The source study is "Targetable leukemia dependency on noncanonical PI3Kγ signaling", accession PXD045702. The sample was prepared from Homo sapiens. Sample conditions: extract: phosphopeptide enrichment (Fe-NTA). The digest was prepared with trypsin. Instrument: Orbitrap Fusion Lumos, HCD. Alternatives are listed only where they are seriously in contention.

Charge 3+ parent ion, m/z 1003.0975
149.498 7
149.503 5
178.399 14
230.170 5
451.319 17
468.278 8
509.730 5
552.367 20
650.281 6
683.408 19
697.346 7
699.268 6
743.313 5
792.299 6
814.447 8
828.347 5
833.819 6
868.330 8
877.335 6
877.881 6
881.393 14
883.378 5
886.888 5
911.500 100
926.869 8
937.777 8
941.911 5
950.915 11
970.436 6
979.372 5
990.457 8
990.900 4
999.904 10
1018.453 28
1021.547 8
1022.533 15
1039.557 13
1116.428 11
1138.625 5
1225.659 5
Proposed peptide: (+304.21)-YGGDS(+79.97)DHPS(+79.97)DGETSVQPMMTK(+304.21)
Match confidence: 99%
Mods: a TMTpro tag on the N-terminus, phosphorylation on S5, phosphorylation on S9 and a TMTpro tag on K21
Chemical formula: C107[13C]14H191N27[15N]4O49P2S2
Calculated mass: 3006.2675 Da
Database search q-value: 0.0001
Species: Homo sapiens
Order taken from the database: G2-D4, S5-D6, P8-T13
Matched peaks: y1 = 451.319 | b1 = 468.278 | b7-H3PO4²⁺ = 509.730 | y2 = 552.367 | y3 = 683.408 | b4 = 697.346 | b10-H3PO4²⁺ = 699.268 | b12-H3PO4²⁺ = 792.299 | y4 = 814.447 | b6-H3PO4 = 881.393 | y5 = 911.500 | parent-H3PO4³⁺ = 970.436 | b6 = 979.372 | b16-H3PO4²⁺ = 999.904 | b7-H3PO4 = 1018.453 | y6-H2O = 1021.547 | y6-NH3 = 1022.533 | y6 = 1039.557 | b7 = 1116.428 | y7 = 1138.625 | y8 = 1225.659